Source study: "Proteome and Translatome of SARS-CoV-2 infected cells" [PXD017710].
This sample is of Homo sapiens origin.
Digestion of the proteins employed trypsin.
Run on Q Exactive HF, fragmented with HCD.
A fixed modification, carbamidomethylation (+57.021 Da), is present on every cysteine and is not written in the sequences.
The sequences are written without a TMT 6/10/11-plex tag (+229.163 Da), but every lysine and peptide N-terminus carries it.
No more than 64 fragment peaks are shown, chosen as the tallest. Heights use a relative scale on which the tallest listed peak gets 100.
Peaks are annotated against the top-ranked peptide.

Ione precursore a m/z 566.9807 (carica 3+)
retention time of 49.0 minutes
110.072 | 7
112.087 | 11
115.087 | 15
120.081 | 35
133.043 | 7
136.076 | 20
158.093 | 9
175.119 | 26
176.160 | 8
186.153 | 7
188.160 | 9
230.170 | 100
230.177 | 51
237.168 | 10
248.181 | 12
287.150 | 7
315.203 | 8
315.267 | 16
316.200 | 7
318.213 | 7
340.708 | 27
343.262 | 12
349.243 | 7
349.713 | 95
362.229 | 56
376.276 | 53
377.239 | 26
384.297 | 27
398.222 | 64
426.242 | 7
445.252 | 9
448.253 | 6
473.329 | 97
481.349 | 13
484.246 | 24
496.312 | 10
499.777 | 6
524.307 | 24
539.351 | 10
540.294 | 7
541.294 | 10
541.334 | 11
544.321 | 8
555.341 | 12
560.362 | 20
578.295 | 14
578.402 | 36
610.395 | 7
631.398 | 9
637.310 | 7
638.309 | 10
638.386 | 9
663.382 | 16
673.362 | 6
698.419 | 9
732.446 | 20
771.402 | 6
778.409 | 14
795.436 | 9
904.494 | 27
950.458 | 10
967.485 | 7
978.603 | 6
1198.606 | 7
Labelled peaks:
- imm R-NH3, 112.087
- imm F, 120.081
- whole tag, 230.170
- y2 2+, 237.168
- y4 2+, 316.200
- b3 2+, 340.708
- a1, 349.243
- y1, 376.276
- b1, 377.239
- b4 2+, 398.222
- y2, 473.329
- b6 2+, 484.246
- a2, 496.312
- b2, 524.307
- y3, 560.362
- y4, 631.398
- b3-NH3, 663.382
- y5, 732.446
- b4-NH3, 778.409
- b4, 795.436
- y7, 904.494
- b6-NH3, 950.458
- b6, 967.485
Leading candidate: FFRN[+0.9840]GDTASPK, 99%
Mods: deamidation on N4 | Elemental formula: C71[13C]8H121N17[15N]2O22 | Calculated monoisotopic mass: 1697.9143 Da | Intensity explained: 50% | Cleavages seen: 9 of 10 | Protein match: Protein disulfide-isomerase (P4HB, P07237) | Residues: 104-114 | Protein's organism: Homo sapiens | Neutral mass: 1697.920 Da